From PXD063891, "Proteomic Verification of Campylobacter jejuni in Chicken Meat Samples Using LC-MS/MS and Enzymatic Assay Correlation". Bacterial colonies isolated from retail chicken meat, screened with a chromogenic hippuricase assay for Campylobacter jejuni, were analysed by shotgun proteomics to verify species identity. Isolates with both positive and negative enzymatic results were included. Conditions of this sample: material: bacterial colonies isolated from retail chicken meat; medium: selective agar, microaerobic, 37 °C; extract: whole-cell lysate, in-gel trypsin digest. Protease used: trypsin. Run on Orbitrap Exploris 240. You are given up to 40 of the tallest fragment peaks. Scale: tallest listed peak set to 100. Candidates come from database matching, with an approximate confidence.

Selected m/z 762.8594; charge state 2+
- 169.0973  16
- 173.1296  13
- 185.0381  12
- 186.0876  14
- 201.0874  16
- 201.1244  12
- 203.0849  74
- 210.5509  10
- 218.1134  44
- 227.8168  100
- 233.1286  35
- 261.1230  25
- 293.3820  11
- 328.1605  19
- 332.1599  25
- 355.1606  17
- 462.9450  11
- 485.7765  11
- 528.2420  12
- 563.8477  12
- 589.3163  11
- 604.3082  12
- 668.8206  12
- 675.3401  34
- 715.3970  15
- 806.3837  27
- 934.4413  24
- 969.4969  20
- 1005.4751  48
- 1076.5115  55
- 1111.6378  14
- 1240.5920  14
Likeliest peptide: STPYAAQMAAESAAR (0.99)
Mods: none; Formula: C63H101N19O23S; Monoisotopic mass: 1523.7038 Da; Explained intensity: 31%; Backbone bonds with an ion: 7 of 14; Observed mass: 1523.704 Da
Annotated peaks: {"604.31": "y6", "675.34": "y7", "806.38": "y8", "934.44": "y9", "1005.48": "y10", "1076.51": "y11", "668.82": "y13^2", "332.16": "int(PYA)"}